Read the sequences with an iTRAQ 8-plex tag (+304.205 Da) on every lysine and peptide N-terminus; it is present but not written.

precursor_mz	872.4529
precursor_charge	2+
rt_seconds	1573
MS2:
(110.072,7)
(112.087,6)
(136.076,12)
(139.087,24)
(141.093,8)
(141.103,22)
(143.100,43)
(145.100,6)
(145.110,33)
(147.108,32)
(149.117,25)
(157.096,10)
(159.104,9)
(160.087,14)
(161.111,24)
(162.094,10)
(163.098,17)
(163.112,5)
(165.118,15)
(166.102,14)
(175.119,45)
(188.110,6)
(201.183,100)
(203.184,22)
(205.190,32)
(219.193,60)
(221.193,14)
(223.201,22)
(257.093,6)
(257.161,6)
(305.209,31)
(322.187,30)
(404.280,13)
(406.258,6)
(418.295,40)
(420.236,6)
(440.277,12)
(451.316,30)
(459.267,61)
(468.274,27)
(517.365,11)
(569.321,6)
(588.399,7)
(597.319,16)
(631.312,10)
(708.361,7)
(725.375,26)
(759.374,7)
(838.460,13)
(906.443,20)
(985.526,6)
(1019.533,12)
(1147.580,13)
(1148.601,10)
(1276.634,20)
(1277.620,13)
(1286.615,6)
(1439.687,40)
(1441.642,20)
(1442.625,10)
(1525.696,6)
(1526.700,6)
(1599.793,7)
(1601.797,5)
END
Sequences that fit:
1) YEQIFQGDANVR (confidence 99%)
Chemical formula: C70[13C]7H118N21[15N]O24
Theoretical neutral mass: 1742.8895 Da
Precursor mass error: +1.0 ppm
Intensity explained: 27%
Cleavages seen: 8 of 11
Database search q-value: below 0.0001
Source protein: Low density lipoprotein receptor-related protein 1Aa (A0A3Q1GW65)
Protein positions: 3872-3883
Fragment annotation:
112.087 → imm. R-NH3
136.076 → imm. Y
175.119 → y1
257.161 → y2-NH3
440.277 → a1
459.267 → y4
468.274 → b1
569.321 → a2
597.319 → b2
631.312 → y6
708.361 → b3-NH3
725.375 → b3
759.374 → y7
838.460 → b4
906.443 → y8
985.526 → b5
1019.533 → y9
1147.580 → y10
1276.634 → y11

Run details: The sample was taken from Acanthochromis polyacanthus. Recorded for this sample: material: whole brain; time: juvenile, 5 weeks old; extract: protein, tryptic peptides, SCX fractionated; mixed channels: control and elevated CO2 (short-term, long-term, inter-generational) for sensitive and tolerant parental phenotypes. Peptides were generated by digestion with trypsin. Instrument | Q Exactive HF.